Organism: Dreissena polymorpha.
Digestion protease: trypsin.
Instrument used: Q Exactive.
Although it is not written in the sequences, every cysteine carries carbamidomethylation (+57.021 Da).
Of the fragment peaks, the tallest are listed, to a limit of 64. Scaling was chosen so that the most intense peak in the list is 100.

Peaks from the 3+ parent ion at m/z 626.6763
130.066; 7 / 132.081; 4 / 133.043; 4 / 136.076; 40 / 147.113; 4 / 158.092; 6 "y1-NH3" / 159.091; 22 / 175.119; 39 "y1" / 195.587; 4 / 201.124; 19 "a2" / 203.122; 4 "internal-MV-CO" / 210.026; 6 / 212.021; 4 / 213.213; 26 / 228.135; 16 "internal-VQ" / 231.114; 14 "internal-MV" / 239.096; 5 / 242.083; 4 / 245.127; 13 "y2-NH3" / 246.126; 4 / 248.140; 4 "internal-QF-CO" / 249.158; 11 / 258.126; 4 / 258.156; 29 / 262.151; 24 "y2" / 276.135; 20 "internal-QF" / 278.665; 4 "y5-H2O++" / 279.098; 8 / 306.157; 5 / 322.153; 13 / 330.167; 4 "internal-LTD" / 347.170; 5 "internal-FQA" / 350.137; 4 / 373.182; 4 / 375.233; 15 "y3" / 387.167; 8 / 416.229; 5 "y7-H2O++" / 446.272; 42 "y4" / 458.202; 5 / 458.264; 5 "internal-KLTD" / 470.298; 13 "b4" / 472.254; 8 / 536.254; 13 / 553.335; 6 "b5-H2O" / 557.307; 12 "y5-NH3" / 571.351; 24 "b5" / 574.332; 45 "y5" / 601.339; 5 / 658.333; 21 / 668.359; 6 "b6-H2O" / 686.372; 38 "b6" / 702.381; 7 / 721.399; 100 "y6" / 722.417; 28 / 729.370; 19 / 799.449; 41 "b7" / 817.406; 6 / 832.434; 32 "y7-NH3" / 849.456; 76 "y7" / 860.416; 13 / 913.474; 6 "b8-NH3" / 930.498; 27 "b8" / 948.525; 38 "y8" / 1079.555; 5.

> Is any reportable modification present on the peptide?
No modification to report.

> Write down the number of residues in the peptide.
Number of residues: 16.

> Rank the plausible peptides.
DLKLTDIMVQFQALSR [99%]

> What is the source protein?
Myosin motor domain-containing protein (DPMN_026642, A0A9D4RDQ0), residues 676 to 691.

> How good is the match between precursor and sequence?
The expected m/z is 626.6766, making the error -0.5 ppm.

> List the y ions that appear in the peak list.
y1, y2, y3, y4, y5, y6, y7 and y8.

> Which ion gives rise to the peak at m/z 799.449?
That's b7 at m/z 799.449, in other words the first 7 residues (DLKLTDI), charge 1+.